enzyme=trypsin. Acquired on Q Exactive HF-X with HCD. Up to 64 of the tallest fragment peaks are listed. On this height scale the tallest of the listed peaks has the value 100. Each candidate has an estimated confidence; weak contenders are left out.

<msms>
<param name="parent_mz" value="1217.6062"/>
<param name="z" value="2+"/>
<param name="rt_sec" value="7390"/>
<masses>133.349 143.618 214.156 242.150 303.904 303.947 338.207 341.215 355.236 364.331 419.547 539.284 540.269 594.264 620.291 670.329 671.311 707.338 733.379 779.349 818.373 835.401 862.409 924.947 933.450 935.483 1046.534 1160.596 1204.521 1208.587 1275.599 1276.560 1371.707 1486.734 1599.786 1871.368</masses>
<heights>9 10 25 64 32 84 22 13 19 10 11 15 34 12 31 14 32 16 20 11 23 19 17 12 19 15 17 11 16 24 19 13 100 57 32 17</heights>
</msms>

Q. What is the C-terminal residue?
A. Lysine (K)

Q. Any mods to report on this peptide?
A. No, none to report.

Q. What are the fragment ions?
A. 214.156 (a2) | 242.150 (b2) | 338.207 (b3-NH3) | 355.236 (b3) | 539.284 (b5-H2O) | 540.269 (b5-NH3) | 620.291 (y5) | 670.329 (b6-H2O) | 671.311 (b6-NH3) | 733.379 (y6) | 818.373 (b7-NH3) | 835.401 (b7) | 862.409 (y7) | 933.450 (y8) | 1046.534 (y9) | 1208.587 (prec-H2O^2+) | 1275.599 (b11) | 1371.707 (y12) | 1486.734 (y13) | 1599.786 (y14)

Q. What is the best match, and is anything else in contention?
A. QILSDMFIDPDLLAELSEEQK (99%)

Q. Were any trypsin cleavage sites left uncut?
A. No.

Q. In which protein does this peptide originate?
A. SH2 domain-containing protein 4A (Sh2d4a, Q9D7V1), residues 4 to 24.

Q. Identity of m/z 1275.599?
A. Peak at m/z 1275.599, assigned b11: the first 11 residues (QILSDMFIDPD), charge 1+.

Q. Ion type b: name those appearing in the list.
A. b2, b3, b7 and b11.